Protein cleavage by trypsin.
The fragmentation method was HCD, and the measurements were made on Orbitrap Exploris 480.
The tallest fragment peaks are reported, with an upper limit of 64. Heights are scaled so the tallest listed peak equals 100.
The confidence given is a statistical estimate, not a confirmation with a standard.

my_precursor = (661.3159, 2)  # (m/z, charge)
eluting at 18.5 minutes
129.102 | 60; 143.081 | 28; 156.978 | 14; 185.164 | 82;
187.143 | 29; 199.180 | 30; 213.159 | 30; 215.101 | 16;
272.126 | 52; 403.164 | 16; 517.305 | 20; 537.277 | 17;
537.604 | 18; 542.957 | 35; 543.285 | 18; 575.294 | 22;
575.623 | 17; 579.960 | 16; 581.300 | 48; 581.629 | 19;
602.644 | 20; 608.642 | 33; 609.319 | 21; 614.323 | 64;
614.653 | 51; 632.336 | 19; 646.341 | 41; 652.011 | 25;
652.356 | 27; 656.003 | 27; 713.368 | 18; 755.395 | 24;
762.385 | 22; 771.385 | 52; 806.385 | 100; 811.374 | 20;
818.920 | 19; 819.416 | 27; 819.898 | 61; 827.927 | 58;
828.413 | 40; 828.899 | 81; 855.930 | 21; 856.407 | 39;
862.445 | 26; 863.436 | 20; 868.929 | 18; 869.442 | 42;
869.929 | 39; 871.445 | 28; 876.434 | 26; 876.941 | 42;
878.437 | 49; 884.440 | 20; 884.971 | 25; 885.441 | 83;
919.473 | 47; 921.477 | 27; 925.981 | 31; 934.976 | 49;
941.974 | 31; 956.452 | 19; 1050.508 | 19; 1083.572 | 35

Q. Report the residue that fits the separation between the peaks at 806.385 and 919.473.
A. The two peaks differ by 113.088; this matches leucine or isoleucine (L/I), residue mass 113.084.

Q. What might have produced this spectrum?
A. AAEMIC[Propionamide]DAVATR [0.90]

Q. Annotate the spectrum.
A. 806.385 -> y7, 614.323 -> y6-H2O, 272.126 -> b3, 919.473 -> y8, 143.081 -> b2, 517.305 -> y5, 632.336 -> y6, 1050.508 -> y9, 403.164 -> b4

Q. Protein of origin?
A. Polysaccharide deacetylase (CPZ25_007475, A0A4P9C942), residues 74 to 85.

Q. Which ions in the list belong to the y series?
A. y5, y6, y7, y8 and y9.

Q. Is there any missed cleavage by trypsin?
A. Missed cleavages: none.

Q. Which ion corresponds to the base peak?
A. That's y7 at m/z 806.385, in other words the last 7 residues (CDAVATR), charge 1+.